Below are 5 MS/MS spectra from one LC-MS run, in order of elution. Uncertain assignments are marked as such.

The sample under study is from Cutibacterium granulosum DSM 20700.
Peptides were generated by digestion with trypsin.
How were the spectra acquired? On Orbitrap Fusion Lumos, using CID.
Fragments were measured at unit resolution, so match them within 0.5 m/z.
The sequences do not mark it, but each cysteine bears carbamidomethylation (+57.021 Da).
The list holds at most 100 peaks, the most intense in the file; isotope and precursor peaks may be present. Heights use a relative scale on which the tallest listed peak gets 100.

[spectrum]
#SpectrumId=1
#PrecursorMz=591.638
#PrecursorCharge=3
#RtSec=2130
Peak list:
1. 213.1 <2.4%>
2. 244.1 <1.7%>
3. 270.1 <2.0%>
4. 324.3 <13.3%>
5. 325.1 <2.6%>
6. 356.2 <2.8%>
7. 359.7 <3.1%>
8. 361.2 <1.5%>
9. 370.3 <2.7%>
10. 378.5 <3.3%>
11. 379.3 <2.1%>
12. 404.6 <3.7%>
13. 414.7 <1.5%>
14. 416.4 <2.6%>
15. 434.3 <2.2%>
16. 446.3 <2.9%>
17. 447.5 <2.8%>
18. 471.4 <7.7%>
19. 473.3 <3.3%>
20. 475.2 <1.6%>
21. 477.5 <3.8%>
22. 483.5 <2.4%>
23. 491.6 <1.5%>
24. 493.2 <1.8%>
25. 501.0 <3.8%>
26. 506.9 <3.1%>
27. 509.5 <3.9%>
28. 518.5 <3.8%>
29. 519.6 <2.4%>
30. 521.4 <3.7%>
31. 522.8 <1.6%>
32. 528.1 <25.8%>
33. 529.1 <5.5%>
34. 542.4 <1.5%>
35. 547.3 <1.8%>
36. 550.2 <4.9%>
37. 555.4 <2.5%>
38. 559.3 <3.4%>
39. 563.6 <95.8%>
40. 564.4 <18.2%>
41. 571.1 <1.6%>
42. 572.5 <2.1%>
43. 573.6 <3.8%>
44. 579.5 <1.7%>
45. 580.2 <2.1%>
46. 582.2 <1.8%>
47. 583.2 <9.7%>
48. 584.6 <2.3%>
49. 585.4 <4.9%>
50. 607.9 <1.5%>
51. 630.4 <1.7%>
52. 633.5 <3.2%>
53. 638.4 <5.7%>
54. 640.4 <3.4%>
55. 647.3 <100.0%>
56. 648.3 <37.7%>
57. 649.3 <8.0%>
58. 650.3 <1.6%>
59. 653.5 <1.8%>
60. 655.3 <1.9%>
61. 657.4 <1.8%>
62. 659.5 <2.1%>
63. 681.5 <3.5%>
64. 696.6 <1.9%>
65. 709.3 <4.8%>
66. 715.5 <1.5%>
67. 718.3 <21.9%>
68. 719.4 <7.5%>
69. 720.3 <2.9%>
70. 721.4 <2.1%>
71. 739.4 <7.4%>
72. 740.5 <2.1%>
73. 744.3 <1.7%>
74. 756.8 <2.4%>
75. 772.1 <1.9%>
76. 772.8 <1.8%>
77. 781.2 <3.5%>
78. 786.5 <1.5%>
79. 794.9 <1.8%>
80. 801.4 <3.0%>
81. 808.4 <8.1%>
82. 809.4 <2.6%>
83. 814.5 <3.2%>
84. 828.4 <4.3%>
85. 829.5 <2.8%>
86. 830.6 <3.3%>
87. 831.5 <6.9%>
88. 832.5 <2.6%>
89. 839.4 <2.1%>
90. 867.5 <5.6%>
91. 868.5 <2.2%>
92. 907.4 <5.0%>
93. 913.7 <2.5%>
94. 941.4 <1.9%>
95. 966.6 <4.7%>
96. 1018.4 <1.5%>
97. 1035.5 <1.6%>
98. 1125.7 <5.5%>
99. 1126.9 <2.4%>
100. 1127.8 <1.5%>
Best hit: MARPGDTVLLAPGCASR at M+1 [almost certain, 99%]
PTMs: only the fixed ones | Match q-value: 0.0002 | Organism: Cutibacterium granulosum | Order taken from the database: M1-V8, G13-R17
Annotated peaks:
324.3: y6(2+)
416.4: y8(2+)
528.1: b10(2+)
550.2: y5
563.6: b11(2+)
647.3: y6
648.3: y6 M+1
718.3: y7
719.4: y7 M+1
828.4: b8
829.5: b8 M+1
831.5: y8
832.5: y8 M+1
1125.7: b11
1126.9: b11 M+1

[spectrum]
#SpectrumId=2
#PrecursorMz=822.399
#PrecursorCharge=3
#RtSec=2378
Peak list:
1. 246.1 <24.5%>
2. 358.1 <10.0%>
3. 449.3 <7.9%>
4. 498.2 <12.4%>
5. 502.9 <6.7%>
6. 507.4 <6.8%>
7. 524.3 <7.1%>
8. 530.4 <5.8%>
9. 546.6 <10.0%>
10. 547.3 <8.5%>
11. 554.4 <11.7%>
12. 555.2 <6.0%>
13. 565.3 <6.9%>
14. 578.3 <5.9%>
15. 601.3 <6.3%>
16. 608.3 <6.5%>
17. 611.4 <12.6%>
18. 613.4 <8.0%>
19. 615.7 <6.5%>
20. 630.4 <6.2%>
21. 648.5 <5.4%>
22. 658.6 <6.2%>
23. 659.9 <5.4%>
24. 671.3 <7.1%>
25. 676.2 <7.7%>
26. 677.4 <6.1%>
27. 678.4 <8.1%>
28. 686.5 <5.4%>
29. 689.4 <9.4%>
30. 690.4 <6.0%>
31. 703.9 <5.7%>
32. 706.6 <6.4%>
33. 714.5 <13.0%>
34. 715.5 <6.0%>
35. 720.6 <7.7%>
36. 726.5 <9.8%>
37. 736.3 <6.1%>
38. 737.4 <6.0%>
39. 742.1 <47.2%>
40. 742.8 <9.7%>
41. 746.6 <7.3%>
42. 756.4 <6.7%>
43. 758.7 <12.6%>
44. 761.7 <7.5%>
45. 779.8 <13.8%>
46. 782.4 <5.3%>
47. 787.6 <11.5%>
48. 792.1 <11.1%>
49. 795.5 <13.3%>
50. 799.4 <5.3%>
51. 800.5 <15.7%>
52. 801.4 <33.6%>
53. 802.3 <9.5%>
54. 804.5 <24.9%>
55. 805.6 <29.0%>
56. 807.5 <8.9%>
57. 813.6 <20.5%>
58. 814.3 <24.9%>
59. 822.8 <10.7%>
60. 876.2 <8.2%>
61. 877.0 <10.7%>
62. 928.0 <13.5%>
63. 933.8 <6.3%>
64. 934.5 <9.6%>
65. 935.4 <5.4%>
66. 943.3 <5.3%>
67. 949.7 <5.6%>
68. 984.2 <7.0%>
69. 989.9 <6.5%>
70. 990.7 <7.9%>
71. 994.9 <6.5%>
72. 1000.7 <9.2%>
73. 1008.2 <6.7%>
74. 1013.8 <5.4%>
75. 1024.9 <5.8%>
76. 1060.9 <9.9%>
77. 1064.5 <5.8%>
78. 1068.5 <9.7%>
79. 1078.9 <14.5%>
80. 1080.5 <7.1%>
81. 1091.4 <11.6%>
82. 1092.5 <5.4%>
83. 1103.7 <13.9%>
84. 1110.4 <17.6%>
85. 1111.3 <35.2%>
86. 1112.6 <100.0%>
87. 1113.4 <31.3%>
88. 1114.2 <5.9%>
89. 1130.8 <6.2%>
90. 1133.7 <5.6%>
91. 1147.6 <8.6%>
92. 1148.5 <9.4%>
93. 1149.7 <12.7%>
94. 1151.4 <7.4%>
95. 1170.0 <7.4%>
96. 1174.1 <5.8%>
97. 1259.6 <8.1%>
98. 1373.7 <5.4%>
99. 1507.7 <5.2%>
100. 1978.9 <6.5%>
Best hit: KLPIFDGM(+15.99)AASPEPMHDIHDAR at M+1 [highly likely, 95%]
PTMs: oxidation on M8 | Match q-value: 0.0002 | Organism: Cutibacterium granulosum | Order taken from the database: K1-L2, P3-D6, G7-S11, P12-E13, P14-M15, H19-D20, A21-R22
Annotated peaks:
246.1: y2
358.1: b6(2+)
498.2: y4
546.6: y9(2+)
611.4: y5
678.4: b13-H2O(2+)
714.5: b6
715.5: b6 M+1
726.5: y6
742.1: y20(3+)
801.4: b15(2+)
876.2: y16(2+)
984.2: b18(2+)
1091.4: y9
1092.5: y9 M+1
1110.4: b20(2+)
1147.6: b11
1373.7: b13

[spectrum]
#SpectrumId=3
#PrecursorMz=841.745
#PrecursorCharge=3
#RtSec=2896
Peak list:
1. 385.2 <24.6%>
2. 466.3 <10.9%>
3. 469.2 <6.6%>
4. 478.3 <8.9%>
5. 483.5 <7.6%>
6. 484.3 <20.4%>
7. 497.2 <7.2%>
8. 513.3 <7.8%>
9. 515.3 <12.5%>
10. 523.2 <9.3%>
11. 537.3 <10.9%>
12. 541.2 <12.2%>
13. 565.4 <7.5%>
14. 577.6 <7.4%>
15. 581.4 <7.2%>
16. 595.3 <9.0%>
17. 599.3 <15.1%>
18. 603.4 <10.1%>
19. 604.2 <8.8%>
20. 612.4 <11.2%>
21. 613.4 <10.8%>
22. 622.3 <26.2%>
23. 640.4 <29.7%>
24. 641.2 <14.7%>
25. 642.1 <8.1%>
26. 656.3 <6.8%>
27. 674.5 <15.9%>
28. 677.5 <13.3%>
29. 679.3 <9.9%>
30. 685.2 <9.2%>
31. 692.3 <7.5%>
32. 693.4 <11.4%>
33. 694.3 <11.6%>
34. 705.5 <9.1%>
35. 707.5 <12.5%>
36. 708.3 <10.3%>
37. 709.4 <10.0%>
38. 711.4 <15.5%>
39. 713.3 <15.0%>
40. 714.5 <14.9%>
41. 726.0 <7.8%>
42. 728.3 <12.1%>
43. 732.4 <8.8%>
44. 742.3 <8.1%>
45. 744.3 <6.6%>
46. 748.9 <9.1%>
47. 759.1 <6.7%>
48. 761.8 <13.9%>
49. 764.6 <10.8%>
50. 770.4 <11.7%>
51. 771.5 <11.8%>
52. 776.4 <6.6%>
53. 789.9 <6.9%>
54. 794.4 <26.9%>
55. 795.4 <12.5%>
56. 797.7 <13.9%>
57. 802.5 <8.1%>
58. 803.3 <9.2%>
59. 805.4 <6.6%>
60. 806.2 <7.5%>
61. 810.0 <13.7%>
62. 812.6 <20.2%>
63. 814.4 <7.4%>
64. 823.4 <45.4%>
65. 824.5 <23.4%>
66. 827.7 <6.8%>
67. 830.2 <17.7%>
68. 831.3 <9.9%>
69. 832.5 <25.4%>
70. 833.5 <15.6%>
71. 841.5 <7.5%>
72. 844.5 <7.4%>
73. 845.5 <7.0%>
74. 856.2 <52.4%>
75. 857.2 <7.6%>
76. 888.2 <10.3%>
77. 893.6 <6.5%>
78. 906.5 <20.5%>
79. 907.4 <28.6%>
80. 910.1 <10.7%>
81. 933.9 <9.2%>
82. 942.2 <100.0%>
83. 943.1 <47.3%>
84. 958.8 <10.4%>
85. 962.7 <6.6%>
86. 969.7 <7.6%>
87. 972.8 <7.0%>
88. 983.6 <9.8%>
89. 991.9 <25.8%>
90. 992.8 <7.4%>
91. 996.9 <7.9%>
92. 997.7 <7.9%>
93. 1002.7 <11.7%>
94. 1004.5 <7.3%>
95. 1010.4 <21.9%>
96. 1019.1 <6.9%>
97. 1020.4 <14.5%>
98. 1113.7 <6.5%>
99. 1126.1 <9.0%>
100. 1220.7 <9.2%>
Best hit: VDGPDGVATPFQAM(+15.99)GGLADGHQPIR at M+1 [highly likely, 90%]
PTMs: oxidation on M14 | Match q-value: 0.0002 | Organism: Cutibacterium granulosum | Order taken from the database: V1-G3, P4-D5, P10-G16, A18-D19, G20-Q22, P23-R25
Annotated peaks:
385.2: y3
466.3: b5-H2O
484.3: b5
541.2: b6
612.4: a7
622.3: b7-H2O
640.4: b7
707.5: y6
711.4: b8
759.1: b16(2+)
794.4: b9-H2O
795.4: b9-H2O M+1
856.2: y16(2+)
893.6: y8
906.5: y17(2+)
942.2: y18(2+)
991.9: y19(2+)
1126.1: y22(2+)

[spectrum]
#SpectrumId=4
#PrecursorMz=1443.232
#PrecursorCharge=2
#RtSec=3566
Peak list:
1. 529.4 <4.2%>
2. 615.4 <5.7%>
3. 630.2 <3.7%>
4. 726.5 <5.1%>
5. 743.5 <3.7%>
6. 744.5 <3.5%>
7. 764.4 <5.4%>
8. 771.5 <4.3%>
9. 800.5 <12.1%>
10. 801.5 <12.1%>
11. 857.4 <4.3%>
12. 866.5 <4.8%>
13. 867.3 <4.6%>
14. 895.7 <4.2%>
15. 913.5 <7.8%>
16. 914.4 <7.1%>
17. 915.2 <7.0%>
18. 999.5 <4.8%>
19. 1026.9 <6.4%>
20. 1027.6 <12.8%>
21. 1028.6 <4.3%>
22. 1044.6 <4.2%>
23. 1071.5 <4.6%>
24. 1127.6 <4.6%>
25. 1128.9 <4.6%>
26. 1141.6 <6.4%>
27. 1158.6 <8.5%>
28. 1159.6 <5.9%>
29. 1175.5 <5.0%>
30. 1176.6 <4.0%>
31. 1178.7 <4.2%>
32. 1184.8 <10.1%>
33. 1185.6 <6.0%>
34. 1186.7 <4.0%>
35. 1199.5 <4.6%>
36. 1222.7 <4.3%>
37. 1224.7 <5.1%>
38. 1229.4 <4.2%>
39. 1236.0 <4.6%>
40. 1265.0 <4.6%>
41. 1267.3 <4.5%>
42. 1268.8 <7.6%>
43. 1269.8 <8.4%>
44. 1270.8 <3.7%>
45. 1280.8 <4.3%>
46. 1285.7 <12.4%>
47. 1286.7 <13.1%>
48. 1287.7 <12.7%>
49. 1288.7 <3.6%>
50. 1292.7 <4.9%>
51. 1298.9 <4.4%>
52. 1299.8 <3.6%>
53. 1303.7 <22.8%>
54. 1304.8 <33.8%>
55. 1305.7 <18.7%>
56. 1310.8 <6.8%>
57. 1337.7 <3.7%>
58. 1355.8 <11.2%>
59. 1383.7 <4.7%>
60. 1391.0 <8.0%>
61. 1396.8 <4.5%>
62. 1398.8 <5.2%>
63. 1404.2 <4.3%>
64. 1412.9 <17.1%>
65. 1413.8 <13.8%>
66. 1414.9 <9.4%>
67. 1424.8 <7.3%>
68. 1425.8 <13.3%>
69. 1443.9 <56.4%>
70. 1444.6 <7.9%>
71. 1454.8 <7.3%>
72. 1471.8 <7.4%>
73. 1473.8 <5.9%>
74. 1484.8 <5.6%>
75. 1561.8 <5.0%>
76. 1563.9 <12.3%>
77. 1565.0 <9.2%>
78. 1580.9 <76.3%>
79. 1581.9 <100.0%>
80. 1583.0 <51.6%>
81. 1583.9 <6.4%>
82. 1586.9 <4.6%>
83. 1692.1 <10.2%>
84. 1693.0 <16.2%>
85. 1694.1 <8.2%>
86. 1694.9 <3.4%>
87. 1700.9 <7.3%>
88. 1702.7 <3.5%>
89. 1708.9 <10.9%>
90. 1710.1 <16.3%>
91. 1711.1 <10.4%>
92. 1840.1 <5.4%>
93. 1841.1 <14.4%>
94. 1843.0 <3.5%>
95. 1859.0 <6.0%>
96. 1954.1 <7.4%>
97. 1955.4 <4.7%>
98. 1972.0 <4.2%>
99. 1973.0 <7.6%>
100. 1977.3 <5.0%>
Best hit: LSTQVGANCLMQPAGGN(+0.98)GTLLGGASGVAPGK at M+1 [highly likely, 90%]
PTMs: deamidation on N17 | Organism: Cutibacterium granulosum | Order taken from the database: L1-V5, G6-N8, C9-L10, G15-N17, G18-T19, G22-A24, S25-K31
Annotated peaks:
529.4: b5
615.4: y7
726.5: y9-NH3
771.5: b8
800.5: y10
895.7: y11-H2O
1027.6: b10-NH3
1028.6: b10-NH3 M+1
1044.6: b10
1158.6: b11-NH3
1159.6: b11-NH3 M+1
1175.5: b11
1176.6: b11 M+1
1178.7: y26(2+)
1184.8: y14
1185.6: y14 M+1
1285.7: b12-H2O
1286.7: b12-NH3
1287.7: b12-NH3 M+1
1303.7: b12
1383.7: b13-NH3
1396.8: y17-NH3
1413.8: y17
1414.9: y17 M+1
1454.8: b14-NH3
1471.8: b14
1484.8: y18
1563.9: y19-H2O
1565.0: y19-H2O M+1
1581.9: y19
1583.0: y19 M+1
1693.0: y20-NH3
1694.1: y20-NH3 M+1
1700.9: b17
1710.1: y20
1711.1: y20 M+1
1841.1: y21
1859.0: b19
1972.0: b20

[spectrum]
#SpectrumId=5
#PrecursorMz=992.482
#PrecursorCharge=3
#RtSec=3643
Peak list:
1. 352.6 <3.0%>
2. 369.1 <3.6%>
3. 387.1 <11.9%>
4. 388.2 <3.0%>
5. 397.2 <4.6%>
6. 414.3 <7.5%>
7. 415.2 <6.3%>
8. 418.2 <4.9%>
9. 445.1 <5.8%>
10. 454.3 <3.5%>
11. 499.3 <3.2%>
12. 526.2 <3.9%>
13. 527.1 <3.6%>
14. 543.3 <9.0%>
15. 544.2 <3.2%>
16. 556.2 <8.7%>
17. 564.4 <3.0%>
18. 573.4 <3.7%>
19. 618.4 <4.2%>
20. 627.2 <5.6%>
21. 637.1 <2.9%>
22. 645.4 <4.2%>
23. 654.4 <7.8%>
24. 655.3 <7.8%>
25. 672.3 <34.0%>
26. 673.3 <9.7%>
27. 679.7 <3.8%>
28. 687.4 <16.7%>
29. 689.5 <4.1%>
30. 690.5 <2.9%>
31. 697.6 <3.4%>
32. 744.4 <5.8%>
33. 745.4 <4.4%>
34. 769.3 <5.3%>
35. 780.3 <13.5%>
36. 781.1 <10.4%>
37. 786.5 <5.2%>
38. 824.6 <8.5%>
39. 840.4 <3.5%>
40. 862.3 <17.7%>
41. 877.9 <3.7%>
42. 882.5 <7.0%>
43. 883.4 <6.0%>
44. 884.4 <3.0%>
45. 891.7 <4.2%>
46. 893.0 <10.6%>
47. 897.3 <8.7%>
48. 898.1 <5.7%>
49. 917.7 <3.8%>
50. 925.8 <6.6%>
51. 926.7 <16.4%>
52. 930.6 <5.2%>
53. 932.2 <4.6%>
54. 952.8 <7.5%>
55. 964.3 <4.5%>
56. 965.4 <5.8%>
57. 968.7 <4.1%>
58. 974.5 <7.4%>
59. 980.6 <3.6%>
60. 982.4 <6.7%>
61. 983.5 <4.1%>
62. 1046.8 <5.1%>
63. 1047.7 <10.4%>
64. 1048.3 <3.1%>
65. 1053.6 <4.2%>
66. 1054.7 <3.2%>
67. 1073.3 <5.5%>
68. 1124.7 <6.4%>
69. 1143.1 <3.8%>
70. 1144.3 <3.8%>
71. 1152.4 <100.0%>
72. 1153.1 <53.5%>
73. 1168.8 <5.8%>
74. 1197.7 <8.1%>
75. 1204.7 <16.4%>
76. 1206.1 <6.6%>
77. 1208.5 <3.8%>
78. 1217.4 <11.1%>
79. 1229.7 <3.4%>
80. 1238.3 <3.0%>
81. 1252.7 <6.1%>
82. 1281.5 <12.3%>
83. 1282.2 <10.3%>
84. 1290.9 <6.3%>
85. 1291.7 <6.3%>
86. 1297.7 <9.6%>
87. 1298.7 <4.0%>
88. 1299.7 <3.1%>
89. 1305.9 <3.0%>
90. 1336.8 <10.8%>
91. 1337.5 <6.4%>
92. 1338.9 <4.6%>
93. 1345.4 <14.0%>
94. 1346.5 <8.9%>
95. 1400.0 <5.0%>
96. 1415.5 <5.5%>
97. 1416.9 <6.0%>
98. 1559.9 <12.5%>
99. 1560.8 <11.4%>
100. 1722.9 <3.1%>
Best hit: WVQEEPINQGAYPYMN(+0.98)NHLAAELSAK at M+1 [more likely than not, 75%]; or WVQEEPINQGAYPYMNN(+0.98)HLAAELSAK at M+1 [less likely, 15%]
Organism: Cutibacterium granulosum
Annotated peaks for the first candidate:
414.3: b3
418.2: y4
526.2: b4-NH3
543.3: b4
544.2: b4 M+1
618.4: y6
672.3: b5
673.3: b5 M+1
689.5: y7
769.3: b6
780.3: y14(2+)
862.3: y15(2+)
882.5: b7
897.3: y16(2+) or y24(3+)
1053.6: y10
1054.7: y10 M+1
1124.7: b9
1152.4: y21(2+)
1252.7: b11
1281.5: y23(2+)
1345.4: y24(2+)
1559.9: y14
1560.8: y14 M+1
1722.9: y15